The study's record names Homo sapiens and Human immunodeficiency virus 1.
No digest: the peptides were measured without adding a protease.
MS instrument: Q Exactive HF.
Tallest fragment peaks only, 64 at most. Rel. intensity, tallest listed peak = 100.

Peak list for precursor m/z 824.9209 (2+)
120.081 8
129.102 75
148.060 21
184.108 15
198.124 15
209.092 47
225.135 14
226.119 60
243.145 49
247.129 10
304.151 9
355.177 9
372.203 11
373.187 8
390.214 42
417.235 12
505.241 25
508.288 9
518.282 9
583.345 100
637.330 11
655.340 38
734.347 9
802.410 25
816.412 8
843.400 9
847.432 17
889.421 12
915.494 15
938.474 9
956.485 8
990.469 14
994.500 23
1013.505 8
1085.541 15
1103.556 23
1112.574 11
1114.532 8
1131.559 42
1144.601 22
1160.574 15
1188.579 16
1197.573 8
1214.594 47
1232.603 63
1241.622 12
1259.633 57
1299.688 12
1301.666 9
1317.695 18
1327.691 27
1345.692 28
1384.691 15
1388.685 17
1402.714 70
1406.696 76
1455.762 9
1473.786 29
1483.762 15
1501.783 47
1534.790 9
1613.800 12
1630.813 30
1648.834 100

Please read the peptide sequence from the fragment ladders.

Precursor record: m/z 824.9209 | charge 2+ | neutral mass 1647.827 Da.

The y ions, taken from the C-terminus, build up from water plus a proton (19.018):
y1 148.060: +129.042 = E
y2 247.129: +99.069 = V
y3 304.151: +57.022 = G
y4 417.235: +113.084 = L/I
y5 518.282: +101.047 = T
y6 655.340: +137.058 = H
y7 802.410: +147.070 = F
y8 915.494: +113.084 = L/I
y10 1144.601: +229.107 = maybe Q + T; order not shown
y11 1259.633: +115.032 = D
y12 1406.696: +147.063 = F
y13 1534.790: +128.094 = K
Last y -> MH+ (whole peptide): 114.04 = N

b ladder, read from the N-terminal end, beginning with a proton (1.007):
b2 243.145: +242.138 = maybe E + L/I, or K + N; order not shown
b3 390.214: +147.069 = F
b4 505.241: +115.027 = D
b6 734.347: +229.106 = maybe Q + T; order not shown
b7 847.432: +113.085 = L/I
b8 994.500: +147.068 = F
b9 1131.559: +137.059 = H
b10 1232.603: +101.044 = T
b11 1345.692: +113.089 = L/I
b12 1402.714: +57.022 = G
b13 1501.783: +99.069 = V
What is left from the last b ion to MH+ less water: 129.04 = E

Together the steps give NKFD(229.106 Da)LFHTLGVE, with each open stretch written as its mass. Read L as L or I.

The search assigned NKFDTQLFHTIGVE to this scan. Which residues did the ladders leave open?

The gap of 229.106 is TQ, calculated 229.106.
Total: 1647.826 Da calculated, 1647.827 Da from the precursor.

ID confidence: 0.99
Fragment matches:
y1	148.060
y2	247.129
y3	304.151
y4	417.235
y5	518.282
y6	655.340
y7	802.410
y8	915.494
y10	1144.601
y11	1259.633
y12	1406.696
y13	1534.790
b2	243.145
b3	390.214
b4	505.241
b6	734.347
b7	847.432
b8	994.500
b9	1131.559
b10	1232.603
b11	1345.692
b12	1402.714
b13	1501.783
y6-H2O	637.330
y11-H2O	1241.622
y12-H2O	1388.685
b2-H2O	225.135
b2-NH3	226.119
b3-H2O	372.203
b3-NH3	373.187
b9-NH3	1114.532
b10-H2O	1214.594
b11-H2O	1327.691
b12-H2O	1384.691
b13-H2O	1483.762
a11	1317.695
a13	1473.786
parent-NH3 2+	816.412
parent	1648.834
imm F	120.081